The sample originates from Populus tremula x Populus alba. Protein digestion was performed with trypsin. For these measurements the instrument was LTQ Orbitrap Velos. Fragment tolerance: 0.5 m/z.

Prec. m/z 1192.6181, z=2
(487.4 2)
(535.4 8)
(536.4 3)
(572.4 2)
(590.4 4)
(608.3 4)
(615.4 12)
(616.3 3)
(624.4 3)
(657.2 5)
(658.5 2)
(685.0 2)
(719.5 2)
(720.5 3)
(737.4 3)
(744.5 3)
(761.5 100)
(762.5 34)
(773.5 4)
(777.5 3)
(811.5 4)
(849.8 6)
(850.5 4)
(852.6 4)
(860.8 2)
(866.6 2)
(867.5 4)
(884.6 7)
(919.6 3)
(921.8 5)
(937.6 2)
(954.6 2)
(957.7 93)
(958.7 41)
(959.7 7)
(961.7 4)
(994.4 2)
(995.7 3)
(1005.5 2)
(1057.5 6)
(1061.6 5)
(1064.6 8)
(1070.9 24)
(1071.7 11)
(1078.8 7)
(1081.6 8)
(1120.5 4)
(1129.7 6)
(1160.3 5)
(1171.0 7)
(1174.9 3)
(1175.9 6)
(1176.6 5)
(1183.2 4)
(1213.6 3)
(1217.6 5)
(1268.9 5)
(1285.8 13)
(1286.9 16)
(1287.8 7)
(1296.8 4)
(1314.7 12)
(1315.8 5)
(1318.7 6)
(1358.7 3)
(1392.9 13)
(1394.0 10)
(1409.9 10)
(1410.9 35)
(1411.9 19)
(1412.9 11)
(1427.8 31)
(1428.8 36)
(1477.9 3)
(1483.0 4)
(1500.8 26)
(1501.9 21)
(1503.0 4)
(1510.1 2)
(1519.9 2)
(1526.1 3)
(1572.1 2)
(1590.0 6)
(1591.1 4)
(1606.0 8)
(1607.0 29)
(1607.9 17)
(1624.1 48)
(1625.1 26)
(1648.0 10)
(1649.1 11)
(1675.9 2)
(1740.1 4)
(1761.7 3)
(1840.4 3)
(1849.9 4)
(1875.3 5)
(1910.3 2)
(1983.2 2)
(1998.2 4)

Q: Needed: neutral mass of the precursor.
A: The value is 2383.222 Da, the product of (m/z − 1.00728) and 2.

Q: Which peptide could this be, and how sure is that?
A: TFFNNLFSQSQLPVPEFLQK - 99%

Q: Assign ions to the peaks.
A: 535.4 y4 | 536.4 y4 13C | 624.4 b5 | 719.5 b6-H2O | 720.5 b6-NH3 | 737.4 b6 | 744.5 y6-NH3 | 761.5 y6 | 762.5 y6 13C | 866.6 b7-H2O | 867.5 b7-NH3 | 884.6 b7 | 954.6 b8-NH3 | 957.7 y8 | 958.7 y8 13C | 1070.9 y9 | 1081.6 b9-H2O | 1268.9 y11-NH3 | 1285.8 y11 | 1296.8 b11-H2O | 1314.7 b11 | 1315.8 b11 13C | 1409.9 b12-H2O | 1410.9 b12-NH3 | 1411.9 b12-NH3 13C | 1427.8 b12 | 1500.8 y13 | 1501.9 y13 13C | 1606.0 b14-H2O | 1607.0 b14-NH3 | 1607.9 b14-NH3 13C | 1624.1 b14 | 1625.1 b14 13C | 1648.0 y14 | 1649.1 y14 13C | 1849.9 b16 | 1875.3 y16

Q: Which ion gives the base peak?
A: m/z 761.5 is y6: the last 6 residues (PEFLQK), charge 1+.

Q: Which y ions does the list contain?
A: y4, y6, y8, y9, y11, y13, y14 and y16.

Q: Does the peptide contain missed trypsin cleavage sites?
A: No, none.

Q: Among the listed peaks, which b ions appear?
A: b5, b6, b7, b11, b12, b14 and b16.